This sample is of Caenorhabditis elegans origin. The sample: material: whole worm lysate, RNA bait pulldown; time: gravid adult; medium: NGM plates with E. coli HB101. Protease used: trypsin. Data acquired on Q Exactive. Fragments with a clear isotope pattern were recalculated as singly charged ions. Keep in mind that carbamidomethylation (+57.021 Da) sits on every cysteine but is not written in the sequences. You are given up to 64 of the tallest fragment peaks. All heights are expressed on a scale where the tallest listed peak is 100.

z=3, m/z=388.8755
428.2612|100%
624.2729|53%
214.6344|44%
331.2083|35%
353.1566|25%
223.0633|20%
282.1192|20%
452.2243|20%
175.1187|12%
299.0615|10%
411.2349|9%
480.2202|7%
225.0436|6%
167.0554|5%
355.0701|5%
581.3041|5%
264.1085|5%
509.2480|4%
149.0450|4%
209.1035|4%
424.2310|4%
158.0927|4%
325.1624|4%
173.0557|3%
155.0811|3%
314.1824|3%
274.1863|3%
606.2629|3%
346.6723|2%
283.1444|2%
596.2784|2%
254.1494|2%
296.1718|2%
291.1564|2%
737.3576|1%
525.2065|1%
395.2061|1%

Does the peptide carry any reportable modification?
None.

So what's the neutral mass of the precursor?
Take the m/z, subtract 1.00728, multiply what remains by 3, and you get 1163.605 Da.

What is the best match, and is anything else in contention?
1. SGHAVGDIPGVR: 99%

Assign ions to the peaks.
y1 at 175.12; y2 at 274.19; y3 at 331.21; y4 at 428.26; y4++ at 214.63; b3 at 282.12; b4 at 353.16; b5 at 452.22; b6 at 509.25; b7 at 624.27; b8 at 737.36; y1-NH3 at 158.09; y3-NH3 at 314.18; y4-NH3 at 411.23; b3-H2O at 264.11; b7-H2O at 606.26; a4 at 325.16; a5 at 424.23; a7 at 596.28; int PG at 155.08; int GD at 173.06; int HA at 209.10; int PGV at 254.15

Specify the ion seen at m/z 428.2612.
The signal at m/z 428.2612 is annotated y4: the last 4 residues (PGVR), charge 1+.

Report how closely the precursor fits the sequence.
Calc. m/z 388.8755, error 0.0 ppm.

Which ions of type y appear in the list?
y1, y2, y3 and y4.